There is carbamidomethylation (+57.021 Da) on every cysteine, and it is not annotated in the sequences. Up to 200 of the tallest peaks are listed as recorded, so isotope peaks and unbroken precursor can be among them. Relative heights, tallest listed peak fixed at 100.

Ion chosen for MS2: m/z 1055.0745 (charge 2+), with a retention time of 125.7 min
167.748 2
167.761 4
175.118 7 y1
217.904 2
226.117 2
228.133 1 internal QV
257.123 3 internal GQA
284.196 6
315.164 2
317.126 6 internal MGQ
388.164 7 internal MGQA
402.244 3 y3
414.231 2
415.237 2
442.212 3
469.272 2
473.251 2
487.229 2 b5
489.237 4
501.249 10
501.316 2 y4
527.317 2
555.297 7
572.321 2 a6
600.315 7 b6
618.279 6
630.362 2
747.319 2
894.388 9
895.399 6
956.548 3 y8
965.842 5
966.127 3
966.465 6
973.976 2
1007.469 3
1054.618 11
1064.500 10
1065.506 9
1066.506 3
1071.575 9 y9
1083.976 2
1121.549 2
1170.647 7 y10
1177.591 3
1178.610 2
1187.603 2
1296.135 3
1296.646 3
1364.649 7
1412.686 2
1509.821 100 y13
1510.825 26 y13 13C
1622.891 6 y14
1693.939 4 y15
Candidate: VMGQALPELVDQVVEVVQR, very high
Modified residues: none | Molecular formula: C92H157N25O29S | Mass error: +2.1 ppm | Share of listed intensity explained: 56% | Bond coverage: 9 of 18 | Protein's organism: Escherichia coli | Observed mass: 2108.134 Da | Order not shown by the fragments: V1-Q4, P7-L9, Q12-E15, V17-Q18

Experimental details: Organisms in this study: Escherichia coli and Bacillus subtilis subsp. subtilis 6051-HGW. Benchmark for protein-based stable isotope probing: Escherichia coli and Bacillus subtilis pure cultures were grown to saturation labeling with glucose in which 0 to 10% was replaced by single-carbon labeled 13C2 glucose (eight levels, triplicate cultures). Proteomes were measured to test algorithms estimating 13C content of peptides. Recorded for this sample: strain: K12; material: cells; medium: M9 minimal medium with glucose; treatment: glucose-2-13C labeling; dose: 0% 13C2 glucose (natural abundance). Proteins were cut into peptides with trypsin. Setup: Q Exactive Plus, HCD.